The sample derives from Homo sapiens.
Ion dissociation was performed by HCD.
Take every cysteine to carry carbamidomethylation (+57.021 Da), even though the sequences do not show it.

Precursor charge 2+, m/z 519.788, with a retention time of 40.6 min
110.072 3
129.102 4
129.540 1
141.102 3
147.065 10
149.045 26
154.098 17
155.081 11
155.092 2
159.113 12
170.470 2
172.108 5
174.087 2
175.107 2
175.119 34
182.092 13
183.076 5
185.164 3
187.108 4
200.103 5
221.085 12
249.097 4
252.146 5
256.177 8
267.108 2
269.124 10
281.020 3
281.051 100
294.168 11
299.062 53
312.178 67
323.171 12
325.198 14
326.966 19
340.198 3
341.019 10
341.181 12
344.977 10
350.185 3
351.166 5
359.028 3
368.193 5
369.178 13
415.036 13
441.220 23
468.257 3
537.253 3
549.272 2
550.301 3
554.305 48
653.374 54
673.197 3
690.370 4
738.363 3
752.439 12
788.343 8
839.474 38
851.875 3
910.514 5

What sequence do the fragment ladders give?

From precursor m/z 519.788 and charge 2+, the neutral mass comes to 1037.561 Da.

y-ion ladder, read starting at the C-terminus, from H2O plus a proton (19.018):
y1 175.119: +156.101 = R
y2 312.178: +137.059 = H
y3 441.220: +129.042 = E
y4 554.305: +113.085 = L/I
y5 653.374: +99.069 = V
y6 752.439: +99.065 = V
y7 839.474: +87.035 = S
y8 910.514: +71.040 = A
Remaining mass between the last y ion and MH+: 128.05 = Q

So the match is QASVVLEHR, and its mass works out to 1037.562 Da. The mass differences alone cannot distinguish L from I.

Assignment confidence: 99%
Matched peaks: 110.07: H immonium, 159.11: int. SV-CO, 172.11: a2, 175.12: y1, 182.09: b2-H2O, 183.08: b2-NH3, 187.11: int. SV, 200.10: b2, 249.10: int. EH-H2O, 267.11: int. EH, 269.12: b3-H2O, 294.17: y2-H2O, 312.18: y2, 368.19: b4-H2O, 369.18: b4-NH3, 441.22: y3, 554.31: y4, 653.37: y5, 752.44: y6, 839.47: y7, 910.51: y8